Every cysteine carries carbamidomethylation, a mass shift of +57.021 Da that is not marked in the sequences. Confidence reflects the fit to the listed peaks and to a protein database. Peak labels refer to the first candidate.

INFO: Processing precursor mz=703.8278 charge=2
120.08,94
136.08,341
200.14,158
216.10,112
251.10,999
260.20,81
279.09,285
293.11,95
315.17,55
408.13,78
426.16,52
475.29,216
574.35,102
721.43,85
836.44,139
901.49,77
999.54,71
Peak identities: y2 at 260.20, y4 at 475.29, y5 at 574.35, y6 at 721.43, y7 at 836.44, b2 at 279.09, b3 at 408.13, a2 at 251.10, internal SQ at 216.10, internal VSQ at 315.17, internal YDF at 426.16, imm(F) at 120.08, imm(Y) at 136.08
Call: DYEYDFVSQLK
Posterior probability: 0.99
Modifications: none
Molecular formula: C65H91N13O22
Calculated monoisotopic mass: 1405.6402 Da
Error: +0.6 ppm
Cleavages seen: 7 of 10
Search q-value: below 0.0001
Source protein: GMP reductase (guaC, Q04K71)
Observed mass: 1405.641 Da

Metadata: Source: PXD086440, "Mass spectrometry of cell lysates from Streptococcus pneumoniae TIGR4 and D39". The study's record names Streptococcus pneumoniae TIGR4 and Streptococcus pneumoniae D39. Proteins were digested with trypsin. The instrument was Q Exactive HF.